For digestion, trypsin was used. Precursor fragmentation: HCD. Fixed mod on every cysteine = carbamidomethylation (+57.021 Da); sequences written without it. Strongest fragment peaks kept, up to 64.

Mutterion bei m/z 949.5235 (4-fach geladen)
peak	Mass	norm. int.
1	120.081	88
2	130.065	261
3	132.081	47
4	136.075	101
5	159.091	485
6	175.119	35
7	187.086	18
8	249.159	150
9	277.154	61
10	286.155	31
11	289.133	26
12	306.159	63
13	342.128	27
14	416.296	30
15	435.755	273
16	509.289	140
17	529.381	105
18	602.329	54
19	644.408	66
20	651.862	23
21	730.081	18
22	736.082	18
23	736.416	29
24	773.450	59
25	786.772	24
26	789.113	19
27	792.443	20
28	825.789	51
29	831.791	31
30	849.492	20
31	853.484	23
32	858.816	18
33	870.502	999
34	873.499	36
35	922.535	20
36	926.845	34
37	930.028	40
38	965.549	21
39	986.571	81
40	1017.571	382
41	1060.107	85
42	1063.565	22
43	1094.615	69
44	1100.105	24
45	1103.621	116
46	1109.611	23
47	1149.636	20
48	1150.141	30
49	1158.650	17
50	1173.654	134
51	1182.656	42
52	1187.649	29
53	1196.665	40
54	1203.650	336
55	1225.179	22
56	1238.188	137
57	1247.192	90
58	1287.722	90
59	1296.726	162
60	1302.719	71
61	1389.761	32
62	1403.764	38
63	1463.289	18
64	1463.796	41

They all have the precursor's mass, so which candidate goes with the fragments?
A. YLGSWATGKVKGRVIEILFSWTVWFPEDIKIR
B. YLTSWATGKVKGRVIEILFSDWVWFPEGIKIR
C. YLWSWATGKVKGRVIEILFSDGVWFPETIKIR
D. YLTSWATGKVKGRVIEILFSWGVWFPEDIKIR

A fits best. Matched ions (b and y): 29 for A, 6 for B, 8 for C and 21 for D.

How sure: 99%
Peak labels:
870.502	y7
159.091	imm. W
1017.571	y8
1203.650	y9
435.755	y7++
1296.726	b23++
249.159	a2
509.289	y8++
1238.188	b22-H2O++
1173.654	y30+++
1103.621	b20++
529.381	y4
136.075	imm. Y
1287.722	b23-H2O++
1247.192	b22++
120.081	imm. F
1060.107	b19++
986.571	b18++
1302.719	y10
1094.615	b20-H2O++
644.408	y5
277.154	b2
773.450	y6
602.329	y9++
1463.796	b25++ 13C
930.028	b17++
1196.665	b21++
1403.764	y11
175.119	y1
926.845	b24+++
1389.761	b24++
831.791	b22+++
286.155	internal VW
416.296	y3
1187.649	b21-H2O++
736.416	b20+++ 13C
342.128	internal PED
853.484	y7-NH3
651.862	y10++
1063.565	b10
1463.289	b25++
736.082	b20+++